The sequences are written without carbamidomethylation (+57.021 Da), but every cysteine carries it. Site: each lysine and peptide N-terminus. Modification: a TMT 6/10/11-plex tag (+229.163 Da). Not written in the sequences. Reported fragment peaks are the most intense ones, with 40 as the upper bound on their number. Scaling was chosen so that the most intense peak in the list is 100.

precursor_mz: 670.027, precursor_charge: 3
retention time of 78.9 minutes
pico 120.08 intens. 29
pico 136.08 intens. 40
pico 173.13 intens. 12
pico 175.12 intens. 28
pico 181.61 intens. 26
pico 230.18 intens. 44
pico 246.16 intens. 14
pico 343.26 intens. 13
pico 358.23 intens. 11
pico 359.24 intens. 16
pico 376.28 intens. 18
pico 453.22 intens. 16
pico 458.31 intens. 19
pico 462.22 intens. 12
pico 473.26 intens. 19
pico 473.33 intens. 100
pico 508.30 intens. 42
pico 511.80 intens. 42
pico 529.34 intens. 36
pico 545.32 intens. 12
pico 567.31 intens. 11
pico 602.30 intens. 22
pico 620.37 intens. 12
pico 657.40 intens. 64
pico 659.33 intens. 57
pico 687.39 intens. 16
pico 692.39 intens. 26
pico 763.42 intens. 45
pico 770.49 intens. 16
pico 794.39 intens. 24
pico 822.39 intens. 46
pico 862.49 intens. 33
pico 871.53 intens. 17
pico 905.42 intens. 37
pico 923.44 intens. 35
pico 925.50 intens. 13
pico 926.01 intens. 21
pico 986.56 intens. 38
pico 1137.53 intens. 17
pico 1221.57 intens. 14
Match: QDEGYTVDTIQAVLAR
Confidence in the match: very strong
Close rivals: none close
PTMs: only the fixed ones
Theoretical neutral mass: 2007.0476 Da
Matched intensity: 49%
Backbone bonds with an ion: 15 of 15
Source protein: Glycine--tRNA ligase beta subunit (glyS, P67031)
Species: Escherichia coli
Measured neutral mass: 2007.059 Da
Assigned peaks:
ion	m/z
y_6	657.40
b_4	659.33
b_5	822.39
immonium Y	136.08
y_9	986.56
b_6-H2O	905.42
y_5	529.34
b_6	923.44
y_1	175.12
b_3	602.30
b_2	473.26
y_4	458.31
b_8	1137.53
y_8	871.53
y_7	770.49
y_3	359.24
y_2	246.16
b_9-NH3	1221.57
b_1	358.23

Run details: The sample comes from Escherichia coli. Sample details: strain: DH5-alpha; material: cell lysate digest; medium: LB broth. The protein sample was treated with trypsin for digestion. Mass spectrometer: Orbitrap Fusion. Fragmentation method: HCD.